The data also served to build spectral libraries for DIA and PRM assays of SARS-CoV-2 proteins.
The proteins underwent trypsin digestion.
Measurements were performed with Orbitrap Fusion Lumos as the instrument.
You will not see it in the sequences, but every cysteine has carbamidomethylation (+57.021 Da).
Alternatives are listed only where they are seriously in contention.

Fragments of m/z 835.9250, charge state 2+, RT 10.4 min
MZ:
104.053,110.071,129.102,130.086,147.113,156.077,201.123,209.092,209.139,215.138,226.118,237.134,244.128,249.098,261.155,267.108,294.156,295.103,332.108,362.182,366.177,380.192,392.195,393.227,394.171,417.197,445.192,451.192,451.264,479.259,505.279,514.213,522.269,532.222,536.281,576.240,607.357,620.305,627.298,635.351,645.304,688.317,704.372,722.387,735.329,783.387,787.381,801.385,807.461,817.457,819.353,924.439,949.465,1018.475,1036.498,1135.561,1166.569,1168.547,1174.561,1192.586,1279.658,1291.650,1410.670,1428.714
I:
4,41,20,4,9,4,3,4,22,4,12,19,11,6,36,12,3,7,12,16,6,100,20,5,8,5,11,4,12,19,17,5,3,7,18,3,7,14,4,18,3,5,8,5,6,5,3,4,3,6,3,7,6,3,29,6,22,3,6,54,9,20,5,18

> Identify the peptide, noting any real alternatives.
LEHVGVSLTDDLMNK
Assignment confidence: 0.99

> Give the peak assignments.
147.113 -> y1; 261.155 -> y2; 392.195 -> y3; 505.279 -> y4; 620.305 -> y5; 735.329 -> y6; 949.465 -> y8; 1036.498 -> y9; 1135.561 -> y10; 1192.586 -> y11; 1291.650 -> y12; 1428.714 -> y13; 380.192 -> b3; 479.259 -> b4; 536.281 -> b5; 635.351 -> b6; 722.387 -> b7; 1166.569 -> b11; 1279.658 -> b12; 129.102 -> y1-H2O; 130.086 -> y1-NH3; 244.128 -> y2-NH3; 819.353 -> y7-NH3; 1018.475 -> y9-H2O; 362.182 -> b3-H2O; 704.372 -> b7-H2O; 817.457 -> b8-H2O; 215.138 -> a2; 451.264 -> a4; 607.357 -> a6; 201.123 -> internal SL; 209.139 -> internal HV-CO; 237.134 -> internal HV; 249.098 -> internal EH-H2O; 267.108 -> internal EH; 294.156 -> internal HVG; 332.108 -> internal TDD; 366.177 -> internal EHV; 393.227 -> internal HVGV; 417.197 -> internal SLTD; 445.192 -> internal LTDD; 104.053 -> M immonium; 110.071 -> H immonium

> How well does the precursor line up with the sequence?
The error is +0.6 ppm relative to the theoretical m/z of 835.9245.

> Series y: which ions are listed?
y1, y2, y3, y4, y5, y6, y8, y9, y10, y11, y12 and y13.